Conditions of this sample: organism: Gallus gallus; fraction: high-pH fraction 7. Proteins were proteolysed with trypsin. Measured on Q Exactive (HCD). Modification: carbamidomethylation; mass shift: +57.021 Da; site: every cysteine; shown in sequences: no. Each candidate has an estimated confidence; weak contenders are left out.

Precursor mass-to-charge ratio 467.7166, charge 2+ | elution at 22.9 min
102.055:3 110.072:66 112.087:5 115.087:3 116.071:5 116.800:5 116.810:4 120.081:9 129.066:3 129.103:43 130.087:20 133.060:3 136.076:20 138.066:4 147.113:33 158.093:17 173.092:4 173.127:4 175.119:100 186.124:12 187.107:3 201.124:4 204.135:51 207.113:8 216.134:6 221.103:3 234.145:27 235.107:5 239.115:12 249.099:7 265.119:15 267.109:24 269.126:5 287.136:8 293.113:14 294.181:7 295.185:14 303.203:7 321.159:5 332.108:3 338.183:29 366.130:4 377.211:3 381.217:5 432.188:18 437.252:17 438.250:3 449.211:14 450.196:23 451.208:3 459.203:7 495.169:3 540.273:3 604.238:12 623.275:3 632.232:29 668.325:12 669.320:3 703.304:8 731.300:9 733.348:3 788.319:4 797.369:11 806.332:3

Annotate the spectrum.
imm(E) at 102.055, imm(H) at 110.072, y1-H2O at 129.103, y1-NH3 at 130.087, imm(Y) at 136.076, y1 at 147.113, y2-H2O at 186.124, y2-NH3 at 187.107, y2 at 204.135, a2 at 239.115, b2-H2O at 249.099, b2 at 267.109, y3 at 303.203, int ESD at 332.108, int SDY at 366.130, p-NH3^2 at 459.203, int ESDY at 495.169, a5 at 604.238, b5 at 632.232, y6 at 668.325, a6 at 703.304, b6 at 731.300, b7 at 788.319, y7 at 797.369

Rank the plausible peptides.
HESDYVGK - 99%

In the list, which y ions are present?
y1, y2, y3, y6 and y7.

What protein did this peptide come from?
Plasmalemma vesicle associated protein (PLVAP, A0A1L1RZT1, Gallus gallus), residues 269 to 276.